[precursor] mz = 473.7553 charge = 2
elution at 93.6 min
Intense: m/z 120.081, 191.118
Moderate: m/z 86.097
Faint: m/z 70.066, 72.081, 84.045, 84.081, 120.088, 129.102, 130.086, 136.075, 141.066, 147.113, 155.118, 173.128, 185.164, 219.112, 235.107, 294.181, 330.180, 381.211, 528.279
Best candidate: AFSLFSFK (confidence 99%)
Molecular formula: C48H67N9O11
Share of listed intensity explained: 91%
Source protein: Putative cysteine ligase BshC (bshC, A0A0B6AJI1)
Precursor neutral mass: 945.496 Da
Order taken from the database: A1-F2, S3-L4
Fragment matches:
147.113	y1+
294.181	y2+
381.211	y3+
528.279	y4+
219.112	b2+
129.102	y1-H2O+
130.086	y1-NH3+
191.118	a2+
235.107	int FS
84.081	immonium K-NH3
86.097	immonium L/I
120.081	immonium F

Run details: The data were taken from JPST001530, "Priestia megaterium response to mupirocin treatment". Species: Priestia megaterium NBRC 15308 = ATCC 14581. Sample conditions: strain: NBRC 15308 (ATCC 14581). Proteolytic enzyme: trypsin. Acquisition instrument: Q Exactive.